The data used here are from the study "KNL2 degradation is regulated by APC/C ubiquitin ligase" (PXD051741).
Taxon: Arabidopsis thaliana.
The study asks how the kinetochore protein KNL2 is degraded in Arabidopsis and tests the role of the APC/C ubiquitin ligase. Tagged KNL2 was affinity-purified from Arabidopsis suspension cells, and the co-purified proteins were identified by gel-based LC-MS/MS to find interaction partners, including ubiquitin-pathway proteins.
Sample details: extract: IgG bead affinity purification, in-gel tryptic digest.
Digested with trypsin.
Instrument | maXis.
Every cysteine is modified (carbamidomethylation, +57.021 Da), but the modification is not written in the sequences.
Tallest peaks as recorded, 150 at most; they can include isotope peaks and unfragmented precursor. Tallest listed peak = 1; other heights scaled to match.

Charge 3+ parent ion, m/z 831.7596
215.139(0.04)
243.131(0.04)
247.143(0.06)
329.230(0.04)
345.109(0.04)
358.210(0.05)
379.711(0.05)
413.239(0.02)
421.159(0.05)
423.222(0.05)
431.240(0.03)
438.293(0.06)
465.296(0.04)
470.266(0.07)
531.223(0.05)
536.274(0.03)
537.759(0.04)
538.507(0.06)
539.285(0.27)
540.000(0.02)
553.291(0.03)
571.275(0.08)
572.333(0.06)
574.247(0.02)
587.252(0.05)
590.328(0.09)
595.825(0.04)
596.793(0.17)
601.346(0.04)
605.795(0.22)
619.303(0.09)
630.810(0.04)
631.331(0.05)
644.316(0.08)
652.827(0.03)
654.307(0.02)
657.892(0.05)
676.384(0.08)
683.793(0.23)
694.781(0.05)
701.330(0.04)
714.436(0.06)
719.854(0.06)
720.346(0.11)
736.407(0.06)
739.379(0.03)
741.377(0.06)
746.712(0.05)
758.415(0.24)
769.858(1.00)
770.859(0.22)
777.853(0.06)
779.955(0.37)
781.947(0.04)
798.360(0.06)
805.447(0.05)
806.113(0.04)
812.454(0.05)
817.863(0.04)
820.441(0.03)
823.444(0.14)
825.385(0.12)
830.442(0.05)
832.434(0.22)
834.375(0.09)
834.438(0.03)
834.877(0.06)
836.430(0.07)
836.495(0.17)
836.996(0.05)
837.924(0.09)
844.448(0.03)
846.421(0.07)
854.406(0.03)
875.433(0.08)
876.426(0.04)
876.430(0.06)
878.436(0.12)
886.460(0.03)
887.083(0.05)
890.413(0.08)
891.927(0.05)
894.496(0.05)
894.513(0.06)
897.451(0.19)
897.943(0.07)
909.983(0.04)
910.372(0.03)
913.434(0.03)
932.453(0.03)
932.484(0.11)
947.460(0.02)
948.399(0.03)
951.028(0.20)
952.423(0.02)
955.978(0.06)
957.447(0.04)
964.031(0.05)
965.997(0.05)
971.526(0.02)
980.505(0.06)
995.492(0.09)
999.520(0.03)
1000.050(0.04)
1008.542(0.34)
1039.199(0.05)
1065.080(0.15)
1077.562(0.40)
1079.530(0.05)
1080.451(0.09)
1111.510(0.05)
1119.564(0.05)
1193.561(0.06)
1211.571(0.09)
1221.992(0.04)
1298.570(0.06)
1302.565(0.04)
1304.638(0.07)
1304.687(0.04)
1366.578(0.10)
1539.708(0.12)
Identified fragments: 619.30 = y7, 720.35 = y8, 980.51 = y10, 1077.56 = y11, 539.29 = y11++, 595.83 = y12++, 1304.69 = y13, 243.13 = b2, 631.33 = b6, 846.42 = b8, 947.46 = b9, 215.14 = a2
Candidates: {"IELSSTSQTEINLPFITADASGAK": "highly likely"}
Theoretical neutral mass: 2492.2646 Da
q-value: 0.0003